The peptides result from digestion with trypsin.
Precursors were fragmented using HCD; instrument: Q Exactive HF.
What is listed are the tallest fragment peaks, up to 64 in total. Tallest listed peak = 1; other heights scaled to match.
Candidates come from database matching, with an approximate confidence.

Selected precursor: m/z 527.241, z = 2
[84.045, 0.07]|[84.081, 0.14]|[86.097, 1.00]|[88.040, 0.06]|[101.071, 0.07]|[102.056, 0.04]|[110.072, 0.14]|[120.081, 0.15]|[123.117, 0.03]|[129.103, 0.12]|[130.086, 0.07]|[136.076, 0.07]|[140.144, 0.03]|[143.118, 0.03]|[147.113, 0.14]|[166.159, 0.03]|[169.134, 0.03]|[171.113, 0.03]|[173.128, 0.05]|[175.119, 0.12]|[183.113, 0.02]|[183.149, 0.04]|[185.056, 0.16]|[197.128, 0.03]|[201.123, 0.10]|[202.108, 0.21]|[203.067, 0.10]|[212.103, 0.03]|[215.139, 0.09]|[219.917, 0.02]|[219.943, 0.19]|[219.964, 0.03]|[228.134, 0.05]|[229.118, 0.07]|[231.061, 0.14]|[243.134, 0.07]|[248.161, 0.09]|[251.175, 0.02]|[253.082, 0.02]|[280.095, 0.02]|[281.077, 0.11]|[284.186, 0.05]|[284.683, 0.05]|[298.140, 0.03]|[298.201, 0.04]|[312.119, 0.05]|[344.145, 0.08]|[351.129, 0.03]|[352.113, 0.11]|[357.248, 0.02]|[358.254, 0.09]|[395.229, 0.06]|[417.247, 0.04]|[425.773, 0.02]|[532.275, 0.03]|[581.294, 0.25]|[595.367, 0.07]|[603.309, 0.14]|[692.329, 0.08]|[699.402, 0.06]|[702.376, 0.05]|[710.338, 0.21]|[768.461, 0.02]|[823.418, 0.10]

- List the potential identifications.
  DDLEGEFTK
Assignment confidence: 0.99

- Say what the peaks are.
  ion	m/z
imm(E-H2O)	84.045
imm(K-NH3)	84.081
imm(L/I)	86.097
a1	88.040
imm(E)	102.056
imm(F)	120.081
y1-H2O	129.103
y1-NH3	130.086
y1	147.113
int DL-CO	201.123
a2	203.067
int LE-CO	215.139
int DL	229.118
b2	231.061
int LE	243.134
y2	248.161
b3	344.145
y3	395.229
y5	581.294
y6-H2O	692.329
y6	710.338
y7	823.418

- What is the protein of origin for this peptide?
  RNA-binding protein Rsf1 (Rsf1, Q24491), residues 21 to 29.

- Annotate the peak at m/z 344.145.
  m/z 344.145 is identified as b3, representing the first 3 residues (DDL), charge 1+.

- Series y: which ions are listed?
  y1, y2, y3, y5, y6 and y7.

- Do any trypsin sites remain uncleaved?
  Count: 0.